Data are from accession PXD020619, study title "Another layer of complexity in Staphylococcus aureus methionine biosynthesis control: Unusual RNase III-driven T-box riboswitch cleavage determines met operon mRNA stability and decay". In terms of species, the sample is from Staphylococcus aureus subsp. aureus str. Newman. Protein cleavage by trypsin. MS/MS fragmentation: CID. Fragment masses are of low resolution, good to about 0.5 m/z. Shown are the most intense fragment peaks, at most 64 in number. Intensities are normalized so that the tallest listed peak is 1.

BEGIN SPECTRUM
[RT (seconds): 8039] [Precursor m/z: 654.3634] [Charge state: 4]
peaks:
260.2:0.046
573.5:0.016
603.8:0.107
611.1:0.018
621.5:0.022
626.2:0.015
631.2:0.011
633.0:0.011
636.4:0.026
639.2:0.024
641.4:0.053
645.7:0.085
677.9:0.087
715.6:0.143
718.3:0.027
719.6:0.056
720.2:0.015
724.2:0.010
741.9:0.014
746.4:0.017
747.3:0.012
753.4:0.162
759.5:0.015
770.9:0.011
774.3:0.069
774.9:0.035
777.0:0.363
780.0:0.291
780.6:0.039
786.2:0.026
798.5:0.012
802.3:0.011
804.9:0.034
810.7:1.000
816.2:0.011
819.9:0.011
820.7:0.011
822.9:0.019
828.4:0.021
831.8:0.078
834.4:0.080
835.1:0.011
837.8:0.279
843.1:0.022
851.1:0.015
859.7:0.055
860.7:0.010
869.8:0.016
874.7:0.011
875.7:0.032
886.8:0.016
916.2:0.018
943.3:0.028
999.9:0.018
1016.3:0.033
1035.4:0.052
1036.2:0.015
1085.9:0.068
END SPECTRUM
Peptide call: NATALISLLSTNVDKDVIDAGKDLK
How sure: firm, 99%
Alternative assignments: none
Modifications: none
Molecular formula: C113H196N30O40
Calculated mass: 2613.4225 Da
Precursor error: +0.8 ppm
Share of listed intensity explained: 58%
Bonds covered: 7 of 24
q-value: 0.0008
Taxon: Staphylococcus aureus
Order not fixed by the main ion series: S7-T11, N12-K25
Identified fragments: 677.9 = y19^3, 715.6 = y20^3, 753.4 = y21^3, 777.0 = y22^3, 780.0 = b23-H2O^3, 810.7 = y23^3, 834.4 = y24^3, 1016.3 = y19^2, 1085.9 = b11